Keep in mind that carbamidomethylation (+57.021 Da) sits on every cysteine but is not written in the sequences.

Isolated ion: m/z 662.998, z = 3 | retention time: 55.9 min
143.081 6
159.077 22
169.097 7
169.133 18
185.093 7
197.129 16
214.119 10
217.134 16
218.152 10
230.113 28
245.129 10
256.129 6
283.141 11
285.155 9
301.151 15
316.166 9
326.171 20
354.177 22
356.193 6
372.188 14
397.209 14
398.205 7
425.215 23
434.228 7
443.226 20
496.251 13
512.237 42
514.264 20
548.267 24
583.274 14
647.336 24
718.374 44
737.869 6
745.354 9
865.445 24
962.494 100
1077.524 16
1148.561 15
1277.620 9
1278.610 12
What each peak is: y2 +AK = 218.15; y4 +TD = 434.23; y5 +N = 548.27; y6 +V = 647.34; y7 +A = 718.37; y8 +F = 865.45; y9 +P = 962.49; y10 +D = 1077.52; y11 +A = 1148.56; b2 +SA = 159.08; b3 +A = 230.11; b4 +A = 301.15; b5 +A = 372.19; b6 +A = 443.23; b7 +A = 514.26; b4-H2O = 283.14; b5-H2O = 354.18; b6-H2O = 425.22; b7-H2O = 496.25; int. AA = 143.08; int. AP = 169.10; int. PV-CO = 169.13; int. PV = 197.13; int. VN = 214.12; int. PF-CO = 217.13; int. PF = 245.13; int. AVN = 285.16; int. PFA = 316.17; int. PVE = 326.17; int. APVE = 397.21; int. PVEAD = 512.24
Candidates, best first:
  SAAAAAAPVEADPFAVNTDAK (confident, 99%)
Mods: none | Protein: EDE1 protein (SMACR_08160, A0A8S8ZCT8) | Observed mass: 1985.972 Da

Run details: Sample from Sordaria macrospora. Digest: trypsin.